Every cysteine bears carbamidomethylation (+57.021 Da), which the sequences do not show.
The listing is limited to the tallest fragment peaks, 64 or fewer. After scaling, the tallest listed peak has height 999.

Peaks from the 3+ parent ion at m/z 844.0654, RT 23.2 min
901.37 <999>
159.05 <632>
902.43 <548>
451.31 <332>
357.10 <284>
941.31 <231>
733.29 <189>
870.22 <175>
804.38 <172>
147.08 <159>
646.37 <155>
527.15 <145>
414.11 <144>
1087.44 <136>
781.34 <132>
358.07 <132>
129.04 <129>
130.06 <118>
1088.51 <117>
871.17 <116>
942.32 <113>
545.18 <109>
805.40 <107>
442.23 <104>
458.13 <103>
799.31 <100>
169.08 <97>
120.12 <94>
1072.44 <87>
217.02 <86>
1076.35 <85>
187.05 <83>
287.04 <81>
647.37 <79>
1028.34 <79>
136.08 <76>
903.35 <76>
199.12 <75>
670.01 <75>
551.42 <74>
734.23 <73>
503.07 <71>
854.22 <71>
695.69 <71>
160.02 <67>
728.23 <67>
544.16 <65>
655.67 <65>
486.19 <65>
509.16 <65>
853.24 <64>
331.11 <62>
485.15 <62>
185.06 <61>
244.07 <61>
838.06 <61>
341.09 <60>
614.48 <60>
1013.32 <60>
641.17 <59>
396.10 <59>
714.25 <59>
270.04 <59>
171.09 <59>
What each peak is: 147.08 = y_1 +K | 357.10 = y_3 +PI | 458.13 = y_4 +T | 545.18 = y_5 +S | 646.37 = y_6 +T | 733.29 = y_7 +S | 804.38 = y_8 +A | 901.37 = y_9 +P | 451.31 = y_9 2+ | 1087.44 = y_10 +W | 544.16 = y_10 2+ | 414.11 = b_3 +EFH | 527.15 = b_4 +L | 641.17 = b_5 +N | 728.23 = b_6 +S | 799.31 = b_7 +A | 870.22 = b_8 +A | 941.31 = b_9 +A | 1028.34 = b_10 +S | 129.04 = y_1-H2O | 396.10 = b_3-H2O | 509.16 = b_4-H2O | 781.34 = b_7-H2O | 853.24 = b_8-NH3 | 655.67 = b_13-H2O 2+ | 159.05 = imm(W) | 647.37 = y_6 isotope | 734.23 = y_7 isotope | 805.40 = y_8 isotope | 871.17 = b_8 isotope | 902.43 = y_9 isotope | 942.32 = b_9 isotope | 1088.51 = y_10 isotope
Leading candidate: EFHLNSAAASENGDWPASTSTPIK
Reliability: 99%
Alternatives: -
Modified residues: none | Calculated mass: 2529.1772 Da | Precursor error: -1.1 ppm | Share of listed intensity explained: 72% | Bond coverage: 17 of 23 | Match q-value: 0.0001 | Protein match: Protein SET (Set, P53997) | Species: Drosophila melanogaster | Stretches of unproven order: E1-H3, E11-D14, P22-I23

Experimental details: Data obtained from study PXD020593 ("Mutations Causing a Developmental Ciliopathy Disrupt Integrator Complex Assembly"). The study covers Drosophila melanogaster and Homo sapiens. Conditions of this sample: strain: S2. Enzymatic digestion was performed using trypsin. Run on Orbitrap Fusion. Expect fragment mass errors of up to 0.5 m/z.